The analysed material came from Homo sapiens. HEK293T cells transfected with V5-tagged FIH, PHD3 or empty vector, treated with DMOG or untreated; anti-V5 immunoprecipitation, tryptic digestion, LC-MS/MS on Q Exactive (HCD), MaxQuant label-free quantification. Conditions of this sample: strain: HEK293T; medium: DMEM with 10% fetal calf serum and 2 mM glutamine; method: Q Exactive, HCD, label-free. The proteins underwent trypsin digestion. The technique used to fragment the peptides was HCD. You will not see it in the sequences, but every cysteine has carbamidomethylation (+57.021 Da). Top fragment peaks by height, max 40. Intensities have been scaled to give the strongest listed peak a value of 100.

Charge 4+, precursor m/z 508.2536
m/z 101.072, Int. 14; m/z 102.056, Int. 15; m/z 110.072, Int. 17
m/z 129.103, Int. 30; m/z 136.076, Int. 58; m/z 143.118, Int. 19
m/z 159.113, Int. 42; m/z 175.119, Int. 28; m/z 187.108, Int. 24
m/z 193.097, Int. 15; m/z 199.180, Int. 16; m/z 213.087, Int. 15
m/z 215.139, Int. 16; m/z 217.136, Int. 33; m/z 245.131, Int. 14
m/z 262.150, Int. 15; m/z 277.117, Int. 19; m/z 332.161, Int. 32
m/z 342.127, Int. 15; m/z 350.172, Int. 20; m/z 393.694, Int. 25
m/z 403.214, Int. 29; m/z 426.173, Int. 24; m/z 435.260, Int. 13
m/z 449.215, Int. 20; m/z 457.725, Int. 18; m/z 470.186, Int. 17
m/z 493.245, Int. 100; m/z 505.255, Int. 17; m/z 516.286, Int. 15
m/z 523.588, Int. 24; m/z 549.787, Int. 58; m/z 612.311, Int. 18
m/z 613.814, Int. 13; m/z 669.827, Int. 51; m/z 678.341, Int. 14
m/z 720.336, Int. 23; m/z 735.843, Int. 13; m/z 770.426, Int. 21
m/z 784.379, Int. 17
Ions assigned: 175.119 is y1, 393.694 is y7++, 457.725 is y8++, 493.245 is y9++, 549.787 is y10++, 613.814 is y11++, 678.341 is y12++, 735.843 is y13++, 784.379 is y14++, 187.108 is b2, 350.172 is b3, 449.215 is y8-NH3++, 669.827 is y12-NH3++, 332.161 is b3-H2O, 159.113 is a2, 213.087 is PD internal, 342.127 is PDE internal, 470.186 is PDEQ internal, 101.072 is imm Q, 102.056 is imm E, 136.076 is imm Y
Assignment: VSYIPDEQIAQGPEN[Deamidated]GRR
Certainty: 0.95
Modified residues: deamidation on N15 | Theoretical neutral mass: 2028.9865 Da | Mass error: -0.6 ppm | Matched intensity: 62% | Backbone bonds with an ion: 11 of 17 | Residues the ladder does not order: V1-S2, G12-R17